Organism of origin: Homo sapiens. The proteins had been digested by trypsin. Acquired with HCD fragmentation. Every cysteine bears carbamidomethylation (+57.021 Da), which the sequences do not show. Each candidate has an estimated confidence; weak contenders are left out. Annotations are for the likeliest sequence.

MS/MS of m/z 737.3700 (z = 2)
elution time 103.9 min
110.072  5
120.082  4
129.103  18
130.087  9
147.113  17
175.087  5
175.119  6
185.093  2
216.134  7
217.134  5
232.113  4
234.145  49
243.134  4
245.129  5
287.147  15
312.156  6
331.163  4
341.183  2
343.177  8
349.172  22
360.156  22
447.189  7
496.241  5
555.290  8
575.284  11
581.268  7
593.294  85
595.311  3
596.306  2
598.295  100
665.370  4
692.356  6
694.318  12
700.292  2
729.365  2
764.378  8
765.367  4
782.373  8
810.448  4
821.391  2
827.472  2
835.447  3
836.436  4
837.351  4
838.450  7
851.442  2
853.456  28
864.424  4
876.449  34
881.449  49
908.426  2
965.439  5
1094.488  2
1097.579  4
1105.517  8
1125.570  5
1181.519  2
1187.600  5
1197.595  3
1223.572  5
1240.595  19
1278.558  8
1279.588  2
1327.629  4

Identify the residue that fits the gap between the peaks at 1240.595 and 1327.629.
The match is serine (S): gap 87.034, residue mass 87.032.

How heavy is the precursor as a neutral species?
1472.725 Da, the result of (m/z minus 1.00728) times 2.

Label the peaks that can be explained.
147.113 [y1], 234.145 [y2], 349.172 [y3], 496.241 [y4], 593.294 [y5], 692.356 [y6], 876.449 [y8], 1187.600 [y11], 287.147 [b2], 598.295 [b5], 782.373 [b7], 881.449 [b8], 1125.570 [b10], 1240.595 [b11], 1327.629 [b12], 129.103 [y1-H2O], 130.087 [y1-NH3], 216.134 [y2-H2O], 331.163 [y3-H2O], 575.284 [y5-H2O], 581.268 [b5-NH3], 764.378 [b7-H2O], 864.424 [b8-NH3], 1223.572 [b11-NH3], 853.456 [a8], 1097.579 [a10], 185.093 [int PS], 217.134 [int PF-CO], 245.129 [int PF], 312.156 [int PVD], 360.156 [int PFD], 447.189 [int PFDS], 595.311 [int PVDPSV], 120.082 [imm F]

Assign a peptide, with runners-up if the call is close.
[Carbamyl]-SRPVDPSVPFDSK, probability 0.99

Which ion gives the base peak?
Identity of m/z 598.295: b5 - the first 5 residues (SRPVD), charge 1+.

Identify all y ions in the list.
y1, y2, y3, y4, y5, y6, y8 and y11.